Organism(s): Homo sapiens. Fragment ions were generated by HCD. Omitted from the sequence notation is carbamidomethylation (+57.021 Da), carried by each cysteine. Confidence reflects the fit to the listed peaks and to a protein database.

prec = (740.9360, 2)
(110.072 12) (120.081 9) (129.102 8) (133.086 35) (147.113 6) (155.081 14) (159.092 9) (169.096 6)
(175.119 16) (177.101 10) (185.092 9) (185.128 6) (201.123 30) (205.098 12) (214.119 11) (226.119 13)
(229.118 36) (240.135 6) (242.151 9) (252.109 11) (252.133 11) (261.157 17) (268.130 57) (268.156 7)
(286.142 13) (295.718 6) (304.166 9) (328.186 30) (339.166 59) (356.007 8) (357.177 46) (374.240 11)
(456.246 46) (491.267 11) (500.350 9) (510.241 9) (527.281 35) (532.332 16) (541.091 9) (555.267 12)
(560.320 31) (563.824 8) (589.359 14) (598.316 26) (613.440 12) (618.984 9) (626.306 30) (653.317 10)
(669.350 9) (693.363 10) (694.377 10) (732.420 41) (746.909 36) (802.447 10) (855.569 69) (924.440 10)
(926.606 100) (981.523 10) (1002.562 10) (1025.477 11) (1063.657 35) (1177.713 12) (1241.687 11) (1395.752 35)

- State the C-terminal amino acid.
  R, that is, arginine.

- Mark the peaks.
  175.119 y1, 500.350 y4, 613.440 y5, 855.569 y7, 926.606 y8, 1063.657 y9, 532.332 y9^2, 1177.713 y10, 589.359 y10^2, 205.098 b2, 304.166 b3, 555.267 b5, 626.306 b6, 981.523 b9, 491.267 b9^2, 177.101 a2, 732.420 parent-17^2, 110.072 immonium H, 120.081 immonium F

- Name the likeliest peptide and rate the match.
  GFVNHALELLVIR
Certainty: firm, 99%
Alternatives: none in contention